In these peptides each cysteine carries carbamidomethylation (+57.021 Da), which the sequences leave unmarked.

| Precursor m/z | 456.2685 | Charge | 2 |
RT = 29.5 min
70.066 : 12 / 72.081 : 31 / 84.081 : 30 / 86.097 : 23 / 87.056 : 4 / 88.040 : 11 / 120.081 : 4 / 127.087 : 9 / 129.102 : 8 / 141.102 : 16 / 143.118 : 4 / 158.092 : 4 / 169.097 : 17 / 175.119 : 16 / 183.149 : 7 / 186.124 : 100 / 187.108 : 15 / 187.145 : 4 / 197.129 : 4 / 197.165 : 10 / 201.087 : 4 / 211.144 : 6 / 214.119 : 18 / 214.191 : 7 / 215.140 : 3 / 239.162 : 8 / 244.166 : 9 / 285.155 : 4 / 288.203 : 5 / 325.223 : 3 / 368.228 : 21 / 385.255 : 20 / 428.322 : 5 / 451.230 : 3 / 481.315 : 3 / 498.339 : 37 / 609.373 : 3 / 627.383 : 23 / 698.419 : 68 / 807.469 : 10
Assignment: NVAELPLR
ID confidence: 99%
Modifications: none
Molecular formula: C40H70N12O12
Monoisotopic mass: 910.5236 Da
Error: -1.3 ppm
Species: Mus musculus
Order not fixed by the main ion series: N1-V2
Marked peaks:
70.066: P immonium
72.081: V immonium
86.097: L/I immonium
87.056: a1
158.092: y1-NH3
175.119: y1
183.149: internal-LP-CO
186.124: a2
201.087: internal-AE
211.144: internal-LP
214.119: b2
285.155: b3
288.203: y2
368.228: y3-NH3
385.255: y3
481.315: y4-NH3
498.339: y4
609.373: y5-H2O
627.383: y5
698.419: y6

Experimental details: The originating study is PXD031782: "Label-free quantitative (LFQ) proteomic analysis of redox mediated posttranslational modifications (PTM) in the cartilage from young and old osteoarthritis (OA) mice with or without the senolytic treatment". Species: Mus musculus. Experimental condition: strain: C57BL/6; material: knee joint cartilage; health: osteoarthritis (anterior cruciate ligament transection). Peptides were generated by digestion with trypsin. The mass spectrometer was Q Exactive HF.